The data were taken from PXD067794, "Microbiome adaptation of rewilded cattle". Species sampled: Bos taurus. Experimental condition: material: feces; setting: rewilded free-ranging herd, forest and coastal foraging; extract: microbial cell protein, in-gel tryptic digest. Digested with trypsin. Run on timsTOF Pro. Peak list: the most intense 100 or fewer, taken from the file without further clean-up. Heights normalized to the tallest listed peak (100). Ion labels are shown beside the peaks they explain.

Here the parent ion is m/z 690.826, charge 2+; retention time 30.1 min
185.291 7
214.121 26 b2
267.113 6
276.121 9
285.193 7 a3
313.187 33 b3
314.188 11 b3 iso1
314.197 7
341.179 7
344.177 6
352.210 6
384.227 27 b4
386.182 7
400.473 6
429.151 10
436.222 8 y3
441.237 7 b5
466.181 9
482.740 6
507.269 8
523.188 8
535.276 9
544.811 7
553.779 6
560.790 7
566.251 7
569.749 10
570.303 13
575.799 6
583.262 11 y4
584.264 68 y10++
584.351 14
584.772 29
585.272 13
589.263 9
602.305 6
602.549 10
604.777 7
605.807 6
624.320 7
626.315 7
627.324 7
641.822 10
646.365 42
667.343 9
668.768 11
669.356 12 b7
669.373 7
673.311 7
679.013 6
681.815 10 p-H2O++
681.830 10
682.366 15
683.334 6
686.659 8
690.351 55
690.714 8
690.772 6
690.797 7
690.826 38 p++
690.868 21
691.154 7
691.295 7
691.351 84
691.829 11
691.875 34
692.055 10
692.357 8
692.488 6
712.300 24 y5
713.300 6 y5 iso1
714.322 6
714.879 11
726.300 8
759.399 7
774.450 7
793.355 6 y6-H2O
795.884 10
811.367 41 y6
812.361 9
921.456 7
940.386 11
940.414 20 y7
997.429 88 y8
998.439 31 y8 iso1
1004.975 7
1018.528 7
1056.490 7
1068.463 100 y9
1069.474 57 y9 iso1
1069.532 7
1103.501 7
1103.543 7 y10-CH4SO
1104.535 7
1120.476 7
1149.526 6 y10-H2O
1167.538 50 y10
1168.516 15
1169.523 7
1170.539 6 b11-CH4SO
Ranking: {"NVVAGEVEM[Oxidation]SW[Oxidation]K": "75%"}
Precursor neutral mass: 1379.637 Da